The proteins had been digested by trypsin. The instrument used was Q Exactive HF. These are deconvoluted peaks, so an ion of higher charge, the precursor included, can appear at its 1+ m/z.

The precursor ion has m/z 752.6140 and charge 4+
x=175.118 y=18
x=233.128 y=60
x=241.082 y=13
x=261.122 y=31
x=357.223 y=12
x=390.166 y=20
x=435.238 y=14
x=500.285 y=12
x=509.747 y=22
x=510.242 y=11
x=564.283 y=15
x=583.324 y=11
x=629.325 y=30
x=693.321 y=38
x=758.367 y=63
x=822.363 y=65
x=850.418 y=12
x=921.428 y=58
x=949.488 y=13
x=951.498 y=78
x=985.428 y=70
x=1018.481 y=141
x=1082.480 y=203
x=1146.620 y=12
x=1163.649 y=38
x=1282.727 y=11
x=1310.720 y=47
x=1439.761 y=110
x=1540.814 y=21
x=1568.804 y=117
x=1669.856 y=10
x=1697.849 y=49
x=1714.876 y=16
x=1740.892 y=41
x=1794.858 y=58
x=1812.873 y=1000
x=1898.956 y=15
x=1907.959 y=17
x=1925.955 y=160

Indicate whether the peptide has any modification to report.
Yes, modified as follows: oxidation on M23.

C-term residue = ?
Arginine (R).

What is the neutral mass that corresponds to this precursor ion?
In daltons, 3006.427, from (m/z − 1.00728) × 4.

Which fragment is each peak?
175.118: y1; 435.238: y3; 564.283: y4; 693.321: y5; 822.363: y6; 985.428: y7; 1082.480: y8; 357.223: b3; 583.324: b5; 951.498: b8; 1163.649: b10; 1310.720: b11; 1439.761: b12; 1568.804: b13; 1697.849: b14; 1812.873: b15; 1925.955: b16; 500.285: y4-CH4SO; 629.325: y5-CH4SO; 758.367: y6-CH4SO; 921.428: y7-CH4SO; 1018.481: y8-CH4SO; 1146.620: b10-NH3; 1794.858: b15-H2O; 1907.959: b16-H2O; 1282.727: a11; 1540.814: a13; 1669.856: a14; 233.128: PY-CO internal; 261.122: PY internal; 390.166: PYE internal

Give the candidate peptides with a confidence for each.
LSRPERPDLVFEEEDLPYEEEIM[Oxidation]R
Probability correct: 0.99

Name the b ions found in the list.
b3, b5, b8, b10, b11, b12, b13, b14, b15 and b16.

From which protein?
Pre-mRNA-splicing factor SYF1 (XAB2, Q9HCS7), residues 7 to 30.